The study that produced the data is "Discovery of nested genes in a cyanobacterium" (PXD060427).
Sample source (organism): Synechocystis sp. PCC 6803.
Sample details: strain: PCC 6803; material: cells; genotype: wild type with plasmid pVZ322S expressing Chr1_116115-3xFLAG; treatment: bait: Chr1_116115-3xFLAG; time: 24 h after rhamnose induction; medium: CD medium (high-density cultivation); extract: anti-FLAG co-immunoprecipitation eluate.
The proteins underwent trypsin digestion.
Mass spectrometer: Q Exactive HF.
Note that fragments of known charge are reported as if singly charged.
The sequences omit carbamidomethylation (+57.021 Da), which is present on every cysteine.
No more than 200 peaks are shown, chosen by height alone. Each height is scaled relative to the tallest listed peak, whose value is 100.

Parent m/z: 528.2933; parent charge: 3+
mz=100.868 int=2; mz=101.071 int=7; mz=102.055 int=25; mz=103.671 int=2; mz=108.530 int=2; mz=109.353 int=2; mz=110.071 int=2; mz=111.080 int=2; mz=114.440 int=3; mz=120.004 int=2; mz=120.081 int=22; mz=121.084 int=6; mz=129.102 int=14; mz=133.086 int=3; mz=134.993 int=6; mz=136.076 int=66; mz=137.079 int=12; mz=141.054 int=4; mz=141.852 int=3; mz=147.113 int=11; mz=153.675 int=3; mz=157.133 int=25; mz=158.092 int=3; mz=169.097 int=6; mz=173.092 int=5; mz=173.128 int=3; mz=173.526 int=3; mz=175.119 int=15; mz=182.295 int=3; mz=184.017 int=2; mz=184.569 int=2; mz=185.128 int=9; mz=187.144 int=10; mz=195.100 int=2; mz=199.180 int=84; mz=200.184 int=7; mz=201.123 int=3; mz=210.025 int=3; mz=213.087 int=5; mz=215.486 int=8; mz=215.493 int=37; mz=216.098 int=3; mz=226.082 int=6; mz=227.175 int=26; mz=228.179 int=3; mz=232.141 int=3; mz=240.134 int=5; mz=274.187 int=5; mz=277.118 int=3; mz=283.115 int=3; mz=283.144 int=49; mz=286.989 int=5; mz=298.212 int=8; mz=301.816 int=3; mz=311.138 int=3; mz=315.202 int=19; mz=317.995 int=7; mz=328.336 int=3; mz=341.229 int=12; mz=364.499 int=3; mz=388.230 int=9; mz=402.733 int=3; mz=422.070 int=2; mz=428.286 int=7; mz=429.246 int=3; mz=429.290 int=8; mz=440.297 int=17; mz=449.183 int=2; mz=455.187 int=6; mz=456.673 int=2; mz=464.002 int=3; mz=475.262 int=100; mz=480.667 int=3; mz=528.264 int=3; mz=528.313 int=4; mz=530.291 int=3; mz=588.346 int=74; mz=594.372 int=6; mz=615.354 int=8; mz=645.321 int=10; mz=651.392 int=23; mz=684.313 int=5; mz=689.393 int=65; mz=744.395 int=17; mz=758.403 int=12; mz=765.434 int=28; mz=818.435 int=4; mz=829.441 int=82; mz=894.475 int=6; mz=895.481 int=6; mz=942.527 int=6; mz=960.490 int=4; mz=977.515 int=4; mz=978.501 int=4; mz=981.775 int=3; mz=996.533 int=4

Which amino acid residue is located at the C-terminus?
Arginine, symbol R.

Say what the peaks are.
y1 +R at 175.119, y2 +V at 274.187, y3 +N at 388.230, y4 +S at 475.262, y5 +I at 588.346, y6 +T at 689.393, y7 +E at 818.435, b2 +AI at 185.128, b3 +R at 341.229, b4 +V at 440.297, b6 +PG at 594.372, b7 +G at 651.392, b8 +N at 765.434, b9 +E at 894.475, y1-17 at 158.092, b10-18 at 977.515, b10-17 at 978.501, a2 at 157.133, int PGGNE at 455.187, imm. E at 102.055, b9 isotope at 895.481

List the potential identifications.
AIRVPGGNETISNVR - 99%

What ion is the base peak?
m/z 475.262 is y4: the last 4 residues (SNVR), charge 1+.

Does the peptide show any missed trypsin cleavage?
Yes: after R3 (1 in all).